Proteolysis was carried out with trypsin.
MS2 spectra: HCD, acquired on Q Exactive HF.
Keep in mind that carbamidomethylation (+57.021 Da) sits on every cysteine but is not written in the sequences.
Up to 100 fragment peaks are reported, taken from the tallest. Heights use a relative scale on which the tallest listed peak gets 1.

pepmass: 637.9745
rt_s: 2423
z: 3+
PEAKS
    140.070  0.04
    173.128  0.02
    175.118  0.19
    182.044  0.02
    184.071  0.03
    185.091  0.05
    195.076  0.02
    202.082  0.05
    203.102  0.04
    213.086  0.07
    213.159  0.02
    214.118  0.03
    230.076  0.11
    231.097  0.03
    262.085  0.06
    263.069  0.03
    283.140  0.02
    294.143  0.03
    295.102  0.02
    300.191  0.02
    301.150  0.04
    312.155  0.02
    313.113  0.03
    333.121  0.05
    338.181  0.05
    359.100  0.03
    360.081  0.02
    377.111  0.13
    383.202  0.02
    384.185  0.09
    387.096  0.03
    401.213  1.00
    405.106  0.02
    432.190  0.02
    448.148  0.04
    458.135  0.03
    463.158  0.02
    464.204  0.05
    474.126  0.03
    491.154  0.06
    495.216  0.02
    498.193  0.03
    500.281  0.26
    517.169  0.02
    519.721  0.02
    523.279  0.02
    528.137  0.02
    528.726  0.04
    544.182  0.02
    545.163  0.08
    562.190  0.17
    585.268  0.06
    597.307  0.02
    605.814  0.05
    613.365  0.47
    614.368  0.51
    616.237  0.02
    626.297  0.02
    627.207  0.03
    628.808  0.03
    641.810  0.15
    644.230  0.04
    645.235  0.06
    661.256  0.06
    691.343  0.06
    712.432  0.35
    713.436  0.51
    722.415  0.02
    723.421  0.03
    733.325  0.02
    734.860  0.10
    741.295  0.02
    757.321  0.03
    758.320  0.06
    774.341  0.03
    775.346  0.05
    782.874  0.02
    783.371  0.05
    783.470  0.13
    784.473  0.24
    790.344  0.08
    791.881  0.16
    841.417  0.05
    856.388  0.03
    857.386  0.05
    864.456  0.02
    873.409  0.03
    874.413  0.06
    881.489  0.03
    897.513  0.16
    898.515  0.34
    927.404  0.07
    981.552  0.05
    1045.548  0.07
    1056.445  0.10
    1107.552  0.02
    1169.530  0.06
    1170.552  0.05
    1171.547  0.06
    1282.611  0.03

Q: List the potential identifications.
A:
* ETVNSVLIEHGHEEYR (0.99)

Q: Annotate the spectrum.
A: 175.118 y1; 791.881 y13(2+); 641.810 y10(2+); 734.860 y12(2+); 1056.445 y8; 790.344 y6; 927.404 y7; 213.086 b2-18; 585.268 y9(2+); 1169.530 y9; 691.343 y11(2+); 464.204 y7(2+); 841.417 y14(2+); 783.371 y13-17(2+); 338.181 y2; 203.102 a2; 528.726 y8(2+); 231.097 b2; 1282.611 y10; 782.874 y13-18(2+); 733.325 y5; 312.155 b3-18; 519.721 y8-18(2+)

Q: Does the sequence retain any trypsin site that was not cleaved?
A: There are none.

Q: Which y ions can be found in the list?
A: y1, y2, y5, y6, y7, y8, y9, y10, y11, y12, y13 and y14.

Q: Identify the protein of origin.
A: Putative anaerobic ribonucleoside-triphosphate reductase (NVIE_020280, A0A060HM85), residues 181 to 196.

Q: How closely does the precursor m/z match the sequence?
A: Referenced to the computed m/z of 637.9780, the error is -5.5 ppm.